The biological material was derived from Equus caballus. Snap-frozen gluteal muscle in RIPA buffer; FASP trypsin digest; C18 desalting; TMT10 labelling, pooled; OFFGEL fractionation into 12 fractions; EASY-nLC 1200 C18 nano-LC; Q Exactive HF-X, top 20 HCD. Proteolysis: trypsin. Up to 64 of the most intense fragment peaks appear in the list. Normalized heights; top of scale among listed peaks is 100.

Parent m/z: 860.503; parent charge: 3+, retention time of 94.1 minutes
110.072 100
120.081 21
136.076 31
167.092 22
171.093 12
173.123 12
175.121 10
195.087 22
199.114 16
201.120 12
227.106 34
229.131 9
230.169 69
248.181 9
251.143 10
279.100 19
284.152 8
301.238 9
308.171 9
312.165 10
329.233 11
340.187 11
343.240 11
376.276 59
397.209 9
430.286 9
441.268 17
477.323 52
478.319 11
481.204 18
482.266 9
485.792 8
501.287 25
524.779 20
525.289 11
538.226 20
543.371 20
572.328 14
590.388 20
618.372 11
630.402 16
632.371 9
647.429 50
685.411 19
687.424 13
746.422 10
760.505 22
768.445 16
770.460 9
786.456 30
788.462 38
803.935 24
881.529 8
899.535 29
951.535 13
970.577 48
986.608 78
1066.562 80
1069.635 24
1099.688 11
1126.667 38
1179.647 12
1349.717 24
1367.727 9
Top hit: (tmt)-LSISGTYDLTSILPELGITK(tmt) - 99%
PTMs: a TMT 6/10/11-plex tag on the N-terminus and a TMT 6/10/11-plex tag on K20 | Molecular formula: C112[13C]8H201N23[15N]2O36 | Calculated monoisotopic mass: 2578.4875 Da | Intensity explained: 41% | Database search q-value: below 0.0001 | Observed mass: 2578.487 Da
Peaks accounted for: {"376.28": "y1", "477.32": "y2", "647.43": "y4", "986.61": "y7", "1099.69": "y8", "746.42": "y19+++", "430.29": "b2", "543.37": "b3", "630.40": "b4", "687.42": "b5", "951.54": "b7", "1066.56": "b8", "1179.65": "b9", "1367.73": "b11", "770.46": "b6-H2O", "1349.72": "b11-H2O", "340.19": "LPE internal", "397.21": "PELG internal", "136.08": "immonium Y", "230.17": "cleaved tag"}